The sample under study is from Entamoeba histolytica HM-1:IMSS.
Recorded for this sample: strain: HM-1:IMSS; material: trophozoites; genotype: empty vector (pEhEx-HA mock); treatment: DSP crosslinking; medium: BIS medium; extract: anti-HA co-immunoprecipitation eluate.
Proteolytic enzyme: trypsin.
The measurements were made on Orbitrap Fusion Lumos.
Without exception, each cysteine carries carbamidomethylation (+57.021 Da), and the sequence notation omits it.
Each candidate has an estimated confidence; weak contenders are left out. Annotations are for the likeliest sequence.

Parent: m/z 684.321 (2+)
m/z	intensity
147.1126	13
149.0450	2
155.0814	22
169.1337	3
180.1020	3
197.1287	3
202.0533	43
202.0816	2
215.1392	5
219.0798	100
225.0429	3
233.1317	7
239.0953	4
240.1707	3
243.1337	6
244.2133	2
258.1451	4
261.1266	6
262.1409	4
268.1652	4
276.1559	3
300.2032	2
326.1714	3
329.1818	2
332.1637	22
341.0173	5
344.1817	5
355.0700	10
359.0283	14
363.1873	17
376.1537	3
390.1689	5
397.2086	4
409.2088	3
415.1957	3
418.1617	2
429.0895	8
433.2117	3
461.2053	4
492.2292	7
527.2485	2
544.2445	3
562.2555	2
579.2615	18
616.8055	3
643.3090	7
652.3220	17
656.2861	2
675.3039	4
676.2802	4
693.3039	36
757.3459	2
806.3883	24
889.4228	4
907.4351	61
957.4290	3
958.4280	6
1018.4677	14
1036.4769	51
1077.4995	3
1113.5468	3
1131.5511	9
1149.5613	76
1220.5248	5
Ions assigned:
147.1126  y1
276.1559  y2
363.1873  y3
492.2292  y4
579.2615  y5
693.3039  y6
806.3883  y7
907.4351  y8
1036.4769  y9
1149.5613  y10
219.0798  b2
332.1637  b3
461.2053  b4
562.2555  b5
258.1451  y2-H2O
676.2802  y6-NH3
889.4228  y8-H2O
1018.4677  y9-H2O
1131.5511  y10-H2O
155.0814  b2-CH4SO
268.1652  b3-CH4SO
397.2086  b4-CH4SO
544.2445  b5-H2O
433.2117  a4
652.3220  prec-CH4SO^2
197.1287  int(TI-H2O)
202.0816  int(NS)
215.1392  int(TI)
233.1317  int(M[Oxidation]L-CO)
243.1337  int(LE)
261.1266  int(M[Oxidation]L)
326.1714  int(LET-H2O)
329.1818  int(TIN)
344.1817  int(LET)
390.1689  int(M[Oxidation]LE)
Plausible peptides:
- AM[Oxidation]LETINSESEK: 0.99
Modifications: oxidation on M2 | Monoisotopic mass: 1366.6286 Da | Bond coverage: 10 of 11 | Protein match: F-BAR domain-containing protein (EHI_105210, C4M126) | Protein positions: 74-85 | Observed mass: 1366.627 Da | Stretches of unproven order: A1-M2
Probable second peptide in the scan: REEIDNAEFDK, charge 2, m/z 683.32; its peaks: y2 262.1409, y3 409.2088, b3 415.1957, b6 757.3459, b8 957.4290